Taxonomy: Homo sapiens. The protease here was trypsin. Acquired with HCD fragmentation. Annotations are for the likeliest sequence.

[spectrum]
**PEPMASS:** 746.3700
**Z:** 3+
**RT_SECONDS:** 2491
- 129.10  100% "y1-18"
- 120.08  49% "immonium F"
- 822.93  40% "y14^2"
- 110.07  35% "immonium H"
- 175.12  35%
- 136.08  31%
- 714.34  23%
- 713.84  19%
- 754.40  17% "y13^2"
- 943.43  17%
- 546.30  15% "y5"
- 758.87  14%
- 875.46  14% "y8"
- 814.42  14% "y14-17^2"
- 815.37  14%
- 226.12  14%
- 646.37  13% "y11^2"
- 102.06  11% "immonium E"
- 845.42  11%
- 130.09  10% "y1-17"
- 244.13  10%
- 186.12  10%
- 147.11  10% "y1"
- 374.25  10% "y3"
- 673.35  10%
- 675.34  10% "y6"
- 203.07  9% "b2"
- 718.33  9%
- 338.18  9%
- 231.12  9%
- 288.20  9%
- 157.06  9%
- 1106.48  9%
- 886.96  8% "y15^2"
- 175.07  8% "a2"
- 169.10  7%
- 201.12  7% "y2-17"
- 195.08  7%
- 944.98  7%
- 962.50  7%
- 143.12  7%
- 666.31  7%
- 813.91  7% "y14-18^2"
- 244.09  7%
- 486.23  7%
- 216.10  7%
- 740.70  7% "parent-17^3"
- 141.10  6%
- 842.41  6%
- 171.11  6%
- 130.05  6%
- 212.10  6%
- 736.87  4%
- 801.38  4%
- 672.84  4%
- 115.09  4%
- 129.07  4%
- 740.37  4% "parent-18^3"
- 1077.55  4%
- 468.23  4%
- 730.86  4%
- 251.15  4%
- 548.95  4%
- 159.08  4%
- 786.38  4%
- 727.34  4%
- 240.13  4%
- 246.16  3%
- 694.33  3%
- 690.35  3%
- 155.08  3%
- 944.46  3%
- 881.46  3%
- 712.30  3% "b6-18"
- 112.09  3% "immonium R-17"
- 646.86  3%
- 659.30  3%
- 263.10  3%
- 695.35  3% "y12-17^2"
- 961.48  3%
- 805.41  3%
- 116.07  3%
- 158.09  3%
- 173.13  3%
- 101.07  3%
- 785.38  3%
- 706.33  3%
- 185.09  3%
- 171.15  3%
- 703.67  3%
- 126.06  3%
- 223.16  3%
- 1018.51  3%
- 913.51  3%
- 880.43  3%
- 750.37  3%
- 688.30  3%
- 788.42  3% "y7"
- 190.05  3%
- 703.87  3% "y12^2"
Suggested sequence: SDFDKHTDRFLSLEGDRAK
Certainty: high, 99%
Elemental formula: C96H149N29O33
Monoisotopic mass: 2236.0873 Da
Bond coverage: 12 of 18
Source protein: Inhibitor of nuclear factor kappa-B kinase-interacting protein (IKBIP, Q70UQ0)
Precursor neutral mass: 2236.088 Da
Order taken from the database: S1-D2, F3-D4, R9-L11, G15-D16, R17-A18